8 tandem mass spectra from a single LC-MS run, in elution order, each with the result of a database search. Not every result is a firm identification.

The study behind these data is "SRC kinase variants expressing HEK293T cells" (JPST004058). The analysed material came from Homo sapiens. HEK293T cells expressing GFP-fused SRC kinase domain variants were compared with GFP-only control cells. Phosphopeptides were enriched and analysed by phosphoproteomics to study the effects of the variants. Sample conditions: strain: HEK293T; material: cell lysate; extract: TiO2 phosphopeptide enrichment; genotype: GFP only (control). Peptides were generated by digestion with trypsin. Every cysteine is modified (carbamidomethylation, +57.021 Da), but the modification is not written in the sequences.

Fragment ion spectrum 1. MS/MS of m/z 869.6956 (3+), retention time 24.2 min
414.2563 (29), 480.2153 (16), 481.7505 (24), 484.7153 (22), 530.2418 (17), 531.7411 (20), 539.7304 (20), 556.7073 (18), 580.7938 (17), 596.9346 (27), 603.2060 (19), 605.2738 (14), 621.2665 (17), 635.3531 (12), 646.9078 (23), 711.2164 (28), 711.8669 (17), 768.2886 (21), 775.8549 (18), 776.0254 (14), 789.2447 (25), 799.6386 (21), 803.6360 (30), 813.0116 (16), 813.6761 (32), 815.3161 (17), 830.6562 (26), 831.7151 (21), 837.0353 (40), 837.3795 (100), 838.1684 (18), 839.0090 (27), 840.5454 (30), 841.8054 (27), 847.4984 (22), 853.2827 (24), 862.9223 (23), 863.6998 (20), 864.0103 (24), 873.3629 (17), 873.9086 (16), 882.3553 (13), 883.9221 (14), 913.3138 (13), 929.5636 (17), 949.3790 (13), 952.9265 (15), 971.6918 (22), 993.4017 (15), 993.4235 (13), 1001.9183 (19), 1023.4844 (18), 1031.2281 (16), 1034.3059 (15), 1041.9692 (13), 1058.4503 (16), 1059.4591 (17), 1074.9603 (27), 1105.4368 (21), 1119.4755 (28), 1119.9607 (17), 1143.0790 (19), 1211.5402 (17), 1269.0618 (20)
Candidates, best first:
1. GGS(+79.97)PIIQEPEEPSEHREESS(+79.97)PR (tentative)
2. GGS(+79.97)PIIQEPEEPS(+79.97)EHREESSPR (speculative)
3. GGS(+79.97)PIIQEPEEPSEHREES(+79.97)SPR (speculative)
Too few site-determining ions to place the modification firmly.
Species: Homo sapiens
Marked peaks, taking the likeliest candidate:
| m/z | ion |
|---|---|
| 873.36 | y(14)++ |
| 1001.92 | y(16)++ |
| 1058.45 | y(17)++ |
| 605.27 | b(6) |
| 775.85 | y(13)-H3PO4++ |
| 952.93 | y(16)-H3PO4++ |
| 993.40 | y(16)-NH3++ |
| 635.35 | b(7)-H3PO4 |
| 1119.48 | b(20)-H3PO4++ |
| 837.04 | precursor-H3PO4+++ |
| 863.70 | precursor-H2O+++ |
| 864.01 | precursor-NH3+++ |

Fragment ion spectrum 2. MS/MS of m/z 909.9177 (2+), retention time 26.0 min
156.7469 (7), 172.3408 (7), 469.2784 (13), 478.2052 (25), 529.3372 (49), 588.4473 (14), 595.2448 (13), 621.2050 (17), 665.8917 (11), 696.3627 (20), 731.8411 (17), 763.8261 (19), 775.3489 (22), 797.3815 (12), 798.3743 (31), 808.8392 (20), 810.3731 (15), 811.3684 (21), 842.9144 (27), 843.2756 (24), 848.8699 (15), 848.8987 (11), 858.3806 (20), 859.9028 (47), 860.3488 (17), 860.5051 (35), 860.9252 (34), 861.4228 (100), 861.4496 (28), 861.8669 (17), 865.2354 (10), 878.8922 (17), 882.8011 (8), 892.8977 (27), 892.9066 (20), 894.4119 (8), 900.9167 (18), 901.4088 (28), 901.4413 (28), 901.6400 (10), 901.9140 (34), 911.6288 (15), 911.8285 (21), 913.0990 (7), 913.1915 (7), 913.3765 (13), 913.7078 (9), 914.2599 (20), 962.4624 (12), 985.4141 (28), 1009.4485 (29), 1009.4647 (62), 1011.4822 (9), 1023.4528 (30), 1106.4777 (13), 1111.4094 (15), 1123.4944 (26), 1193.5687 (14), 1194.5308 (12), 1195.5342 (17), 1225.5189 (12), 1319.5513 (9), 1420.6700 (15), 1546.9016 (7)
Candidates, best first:
1. SHSSPSLNPDTS(+79.97)PITAK (fair)
2. SHSSPSLNPDT(+79.97)SPITAK (speculative)
Too few site-determining ions to place the modification firmly.
Species: Homo sapiens
Marked peaks, taking the likeliest candidate:
| m/z | ion |
|---|---|
| 529.34 | y(5) |
| 797.38 | y(7) |
| 1009.46 | y(9) |
| 1420.67 | y(13) |
| 810.37 | b(8) |
| 1123.49 | b(11) |
| 894.41 | y(8)-H2O |
| 478.21 | b(5)-H2O |
| 1106.48 | b(11)-NH3 |
| 860.93 | precursor-H3PO4++ |
| 900.92 | precursor-H2O++ |
| 901.41 | precursor-NH3++ |
| 901.91 | precursor-NH3++ 13C |

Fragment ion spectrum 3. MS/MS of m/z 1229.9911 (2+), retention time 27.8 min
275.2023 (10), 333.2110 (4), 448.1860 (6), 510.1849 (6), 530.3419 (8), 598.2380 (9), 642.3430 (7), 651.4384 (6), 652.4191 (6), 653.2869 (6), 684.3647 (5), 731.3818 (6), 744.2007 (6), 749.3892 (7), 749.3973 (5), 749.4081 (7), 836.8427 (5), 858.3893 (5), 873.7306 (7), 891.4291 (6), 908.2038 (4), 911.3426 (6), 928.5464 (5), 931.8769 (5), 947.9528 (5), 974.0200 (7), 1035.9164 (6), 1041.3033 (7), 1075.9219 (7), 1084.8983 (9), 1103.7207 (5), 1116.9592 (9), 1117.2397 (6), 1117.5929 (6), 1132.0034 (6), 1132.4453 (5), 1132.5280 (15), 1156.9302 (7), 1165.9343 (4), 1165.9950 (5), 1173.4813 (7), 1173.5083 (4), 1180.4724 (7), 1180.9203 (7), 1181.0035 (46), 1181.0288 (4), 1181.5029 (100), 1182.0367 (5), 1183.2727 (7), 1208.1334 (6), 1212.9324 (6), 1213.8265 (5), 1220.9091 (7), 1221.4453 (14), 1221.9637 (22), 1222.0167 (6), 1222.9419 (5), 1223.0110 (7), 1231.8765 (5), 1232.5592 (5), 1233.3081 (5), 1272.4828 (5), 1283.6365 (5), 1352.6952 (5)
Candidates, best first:
1. (-17.03)-QEEIDES(+79.97)DDDLDDKPS(+79.97)PIKK (good)
Formula: C96H153N23O48P2; Species: Homo sapiens
Marked peaks:
| m/z | ion |
|---|---|
| 275.20 | y(2) |
| 749.40 | y(6) |
| 598.24 | b(5) |
| 1156.93 | b(19)++ |
| 731.38 | y(6)-H2O |
| 1352.70 | y(12)-H3PO4 |
| 911.34 | b(8)-H3PO4 |
| 1181.00 | precursor-H3PO4++ |
| 1181.50 | precursor-H3PO4++ 13C |

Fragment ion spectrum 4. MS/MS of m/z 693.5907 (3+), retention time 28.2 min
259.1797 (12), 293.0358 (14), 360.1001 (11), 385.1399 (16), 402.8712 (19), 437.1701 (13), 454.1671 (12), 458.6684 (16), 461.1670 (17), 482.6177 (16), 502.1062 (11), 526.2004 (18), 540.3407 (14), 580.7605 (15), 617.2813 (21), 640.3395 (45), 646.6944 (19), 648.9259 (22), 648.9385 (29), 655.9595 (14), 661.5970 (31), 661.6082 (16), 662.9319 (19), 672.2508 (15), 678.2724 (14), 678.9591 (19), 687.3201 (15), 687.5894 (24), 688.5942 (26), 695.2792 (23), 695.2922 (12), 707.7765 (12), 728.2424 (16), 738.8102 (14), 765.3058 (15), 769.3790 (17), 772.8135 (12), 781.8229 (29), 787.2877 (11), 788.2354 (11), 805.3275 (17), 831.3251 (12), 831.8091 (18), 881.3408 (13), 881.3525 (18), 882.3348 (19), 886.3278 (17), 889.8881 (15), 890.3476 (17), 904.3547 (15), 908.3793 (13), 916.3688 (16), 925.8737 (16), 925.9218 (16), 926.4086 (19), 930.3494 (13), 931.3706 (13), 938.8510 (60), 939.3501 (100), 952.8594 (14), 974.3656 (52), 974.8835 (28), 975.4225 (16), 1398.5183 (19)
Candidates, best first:
1. MADTSS(+79.97)MDEDFESDYKK (good)
2. MADTS(+79.97)SMDEDFESDYKK (speculative)
Too few site-determining ions to place the modification firmly.
Formula: C82H124N19O38PS2; Species: Homo sapiens
Marked peaks, taking the likeliest candidate:
| m/z | ion |
|---|---|
| 640.34 | y(5) |
| 769.38 | y(6) |
| 580.76 | y(9)++ |
| 787.29 | y(12)++ |
| 881.34 | y(14)++ |
| 938.85 | y(15)++ |
| 974.37 | y(16)++ |
| 695.28 | y(11)-NH3++ |
| 781.82 | y(13)-H3PO4++ |
| 930.35 | y(15)-NH3++ |
| 687.59 | precursor-H2O+++ |
| 939.35 | y(15)++ 13C |

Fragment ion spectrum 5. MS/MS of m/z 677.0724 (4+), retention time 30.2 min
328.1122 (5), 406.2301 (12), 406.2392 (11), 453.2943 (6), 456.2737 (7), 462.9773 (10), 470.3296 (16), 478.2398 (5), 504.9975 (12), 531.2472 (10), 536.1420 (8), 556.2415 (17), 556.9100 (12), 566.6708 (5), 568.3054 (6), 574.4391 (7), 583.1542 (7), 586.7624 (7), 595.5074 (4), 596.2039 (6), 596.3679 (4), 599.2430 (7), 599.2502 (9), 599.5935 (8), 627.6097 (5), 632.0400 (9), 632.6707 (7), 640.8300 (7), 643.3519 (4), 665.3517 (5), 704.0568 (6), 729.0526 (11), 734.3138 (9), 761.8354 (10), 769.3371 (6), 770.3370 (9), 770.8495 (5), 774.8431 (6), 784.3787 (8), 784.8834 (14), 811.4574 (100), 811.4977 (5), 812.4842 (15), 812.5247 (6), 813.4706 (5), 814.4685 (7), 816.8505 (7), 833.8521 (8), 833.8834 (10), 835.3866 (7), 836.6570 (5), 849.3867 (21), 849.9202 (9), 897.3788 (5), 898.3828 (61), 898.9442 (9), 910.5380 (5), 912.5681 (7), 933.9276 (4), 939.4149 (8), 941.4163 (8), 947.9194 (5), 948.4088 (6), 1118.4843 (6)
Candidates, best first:
1. RKVSGDSS(+79.97)HTETTAEEVPEDPLLK (speculative)
2. RKVSGDS(+79.97)SHTETTAEEVPEDPLLK (speculative)
3. RKVSGDSSHT(+79.97)ETTAEEVPEDPLLK (speculative)
4. RKVSGDSSHTET(+79.97)TAEEVPEDPLLK (speculative)
Too few site-determining ions to place the modification firmly.
Marked peaks, taking the likeliest candidate:
| m/z | ion |
|---|---|
| 470.33 | y(4) |
| 811.46 | y(7) |
| 406.23 | y(7)++ |
| 910.54 | y(8) |
| 643.35 | b(6) |
| 897.38 | b(8) |
| 769.34 | b(14)++ |
| 833.85 | b(15)++ |
| 556.24 | b(15)+++ |
| 898.38 | b(16)++ |
| 599.25 | b(16)+++ |
| 947.92 | b(17)++ |
| 1118.48 | b(20)++ |
| 453.29 | b(4)-H2O |
| 784.88 | b(15)-H3PO4++ |
| 849.39 | b(16)-H3PO4++ |
| 939.41 | b(17)-NH3++ |
| 665.35 | internal PEDPLL |

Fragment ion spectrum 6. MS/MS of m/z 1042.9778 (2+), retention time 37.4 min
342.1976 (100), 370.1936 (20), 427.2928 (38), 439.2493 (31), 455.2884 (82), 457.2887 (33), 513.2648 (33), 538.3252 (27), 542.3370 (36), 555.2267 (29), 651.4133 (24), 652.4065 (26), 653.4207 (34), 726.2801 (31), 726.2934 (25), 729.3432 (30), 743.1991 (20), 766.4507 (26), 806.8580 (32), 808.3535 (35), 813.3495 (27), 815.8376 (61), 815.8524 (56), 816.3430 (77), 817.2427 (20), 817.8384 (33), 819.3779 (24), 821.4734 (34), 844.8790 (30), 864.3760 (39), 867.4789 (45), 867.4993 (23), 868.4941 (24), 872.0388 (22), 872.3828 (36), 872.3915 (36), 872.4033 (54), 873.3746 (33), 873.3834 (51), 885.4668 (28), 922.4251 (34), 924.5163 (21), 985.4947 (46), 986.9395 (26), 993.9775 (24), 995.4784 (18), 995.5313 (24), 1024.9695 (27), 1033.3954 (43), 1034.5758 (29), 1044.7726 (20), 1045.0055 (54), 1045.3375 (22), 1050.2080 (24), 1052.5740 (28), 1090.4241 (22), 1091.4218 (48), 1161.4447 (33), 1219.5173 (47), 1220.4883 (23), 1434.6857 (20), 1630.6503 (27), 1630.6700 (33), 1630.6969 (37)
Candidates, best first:
1. IEVLPVDTGAGGYSGNSGS(+79.97)PK (tentative)
2. IEVLPVDTGAGGYSGNS(+79.97)GSPK (speculative)
3. IEVLPVDTGAGGY(+79.97)SGNSGSPK (speculative)
Too few site-determining ions to place the modification firmly.
Species: Homo sapiens
Marked peaks, taking the likeliest candidate:
| m/z | ion |
|---|---|
| 555.23 | y(5) |
| 726.28 | y(7) |
| 1033.40 | y(10) |
| 1090.42 | y(11) |
| 1161.44 | y(12) |
| 1630.67 | y(17) |
| 815.84 | y(17)++ |
| 872.38 | y(18)++ |
| 342.20 | b(3) |
| 455.29 | b(4) |
| 651.41 | b(6) |
| 867.48 | b(8) |
| 924.52 | b(9) |
| 995.53 | b(10) |
| 1052.57 | b(11) |
| 427.29 | a(4) |
| 993.98 | precursor-H3PO4++ |
| 816.34 | y(17)++ 13C |

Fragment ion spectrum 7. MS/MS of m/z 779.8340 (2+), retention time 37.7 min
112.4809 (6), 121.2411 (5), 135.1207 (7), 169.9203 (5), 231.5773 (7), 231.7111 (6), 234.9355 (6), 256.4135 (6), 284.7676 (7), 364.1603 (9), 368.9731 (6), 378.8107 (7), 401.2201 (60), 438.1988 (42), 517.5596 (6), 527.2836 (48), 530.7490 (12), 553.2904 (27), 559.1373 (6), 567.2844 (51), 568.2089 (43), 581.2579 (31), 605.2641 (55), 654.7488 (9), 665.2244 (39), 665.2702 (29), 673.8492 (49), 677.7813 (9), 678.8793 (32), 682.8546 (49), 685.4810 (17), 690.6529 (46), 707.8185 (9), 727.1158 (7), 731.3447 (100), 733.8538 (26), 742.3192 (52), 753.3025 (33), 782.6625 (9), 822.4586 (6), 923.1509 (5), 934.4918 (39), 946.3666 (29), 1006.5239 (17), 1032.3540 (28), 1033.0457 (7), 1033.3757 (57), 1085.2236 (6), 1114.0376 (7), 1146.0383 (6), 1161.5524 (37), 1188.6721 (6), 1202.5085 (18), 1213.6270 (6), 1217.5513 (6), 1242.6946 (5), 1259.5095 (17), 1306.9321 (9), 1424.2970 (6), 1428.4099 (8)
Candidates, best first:
1. GEIGGLS(+79.97)LSPS(+79.97)PER (fair)
2. GEIGGLSLS(+79.97)PS(+79.97)PER (speculative)
Too few site-determining ions to place the modification firmly.
Species: Homo sapiens
Marked peaks, taking the likeliest candidate:
| m/z | ion |
|---|---|
| 401.22 | y(3) |
| 568.21 | y(4) |
| 665.27 | y(5) |
| 1202.51 | y(10) |
| 1259.51 | y(11) |
| 527.28 | b(6) |
| 567.28 | y(5)-H3PO4 |
| 1161.55 | y(11)-H3PO4 |
| 581.26 | y(11)-H3PO4++ |
| 677.78 | y(12)-H2O++ |
| 742.32 | y(13)-H2O++ |

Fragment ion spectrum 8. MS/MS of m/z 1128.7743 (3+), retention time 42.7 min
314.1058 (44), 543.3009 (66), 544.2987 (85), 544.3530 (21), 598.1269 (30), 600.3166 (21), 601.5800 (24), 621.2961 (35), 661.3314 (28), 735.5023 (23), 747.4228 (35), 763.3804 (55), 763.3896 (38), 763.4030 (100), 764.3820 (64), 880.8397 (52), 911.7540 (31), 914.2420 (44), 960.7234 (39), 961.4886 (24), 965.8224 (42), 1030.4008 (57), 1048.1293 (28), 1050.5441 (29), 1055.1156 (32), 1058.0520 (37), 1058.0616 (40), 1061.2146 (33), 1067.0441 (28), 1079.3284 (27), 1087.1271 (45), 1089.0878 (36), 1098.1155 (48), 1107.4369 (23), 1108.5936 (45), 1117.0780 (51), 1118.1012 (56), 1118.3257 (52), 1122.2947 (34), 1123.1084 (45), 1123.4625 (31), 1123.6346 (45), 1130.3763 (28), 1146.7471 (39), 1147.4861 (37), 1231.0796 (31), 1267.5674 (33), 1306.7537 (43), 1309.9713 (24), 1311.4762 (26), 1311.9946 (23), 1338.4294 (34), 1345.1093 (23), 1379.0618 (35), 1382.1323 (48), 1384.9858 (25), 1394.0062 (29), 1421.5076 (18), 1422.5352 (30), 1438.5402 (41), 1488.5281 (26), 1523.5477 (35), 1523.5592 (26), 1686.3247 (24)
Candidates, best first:
1. VLQAMGYPTGFDADIECMS(+79.97)S(+79.97)DEKSDNESK (speculative)
2. VLQAMGYPTGFDADIECMSSDEKS(+79.97)DNES(+79.97)K (speculative)
3. VLQAMGYPTGFDADIECMS(+79.97)SDEKS(+79.97)DNESK (speculative)
4. VLQAMGYPTGFDADIECMSS(+79.97)DEKS(+79.97)DNESK (speculative)
Too few site-determining ions to place the modification firmly.
Marked peaks, taking the likeliest candidate:
| m/z | ion |
|---|---|
| 1311.48 | y(22)++ |
| 1421.51 | y(24)++ |
| 1058.06 | y(27)+++ |
| 543.30 | b(5) |
| 600.32 | b(6) |
| 763.38 | b(7) |
| 961.49 | b(9) |
| 1123.11 | precursor-NH3+++ |